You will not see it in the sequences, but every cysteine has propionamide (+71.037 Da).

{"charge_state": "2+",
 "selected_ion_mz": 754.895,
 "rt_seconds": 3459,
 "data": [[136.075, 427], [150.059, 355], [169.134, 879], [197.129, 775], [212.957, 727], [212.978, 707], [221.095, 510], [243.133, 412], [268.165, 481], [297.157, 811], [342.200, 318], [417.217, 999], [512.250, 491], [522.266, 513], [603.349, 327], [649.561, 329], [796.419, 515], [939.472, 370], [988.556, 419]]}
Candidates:
1. LEVAASPGAPAQPVAM (0.90)
PTMs: none
Calculated mass: 1507.7705 Da
Explained intensity: 47%
Backbone bonds with an ion: 6 of 15
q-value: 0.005
Taxon: Bos taurus
Measured neutral mass: 1507.775 Da
Specificity: one end was not made by the enzyme
Marked peaks:
ion	m/z
y1 +M	150.059
y2 +A	221.095
y4 +PV	417.217
b2 +LE	243.133
b3 +V	342.200
b9	796.419
int PVA	268.165
int PAQ	297.157
int PGAPAQ	522.266

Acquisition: Sampled organism(s): Bos taurus. The digest was prepared with trypsin. MS instrument: Q Exactive HF.